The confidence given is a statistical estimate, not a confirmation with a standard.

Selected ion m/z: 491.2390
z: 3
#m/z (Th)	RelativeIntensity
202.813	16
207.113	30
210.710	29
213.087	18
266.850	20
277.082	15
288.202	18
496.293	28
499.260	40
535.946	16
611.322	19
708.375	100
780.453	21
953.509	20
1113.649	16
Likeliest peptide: LNM[Oxidation]EM[Oxidation]LPDAHIR
Reliability: 90%
Modified residues: oxidation on M3 and oxidation on M5 | Elemental formula: C61H102N18O20S2 | Precursor mass error: -0.5 ppm | Matched intensity: 45% | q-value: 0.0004 | Order not fixed by the main ion series: L1-L6, A9-H10, I11-R12
Peak identities: 213.09: internal PD, 288.20: y2, 496.29: y4, 611.32: y5, 708.38: y6

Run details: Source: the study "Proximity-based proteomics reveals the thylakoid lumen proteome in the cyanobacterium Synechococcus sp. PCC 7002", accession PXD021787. The study's record names Synechococcus sp. and Picosynechococcus sp. PCC 7002. Sample conditions: strain: PCC 7002; material: cells; medium: A+ medium, 37 °C, continuous light; treatment: biotin-phenol 2.5 mM 30 min then H2O2 10 mM 1 min (APEX2 labelling); extract: streptavidin enrichment of biotinylated proteins, on-bead trypsin digest. Protein digestion was performed with trypsin. Mass spectrometer used: Q Exactive HF-X. Peaks come from MaxQuant's processed lists, in which most multiply charged fragments are given as 1+.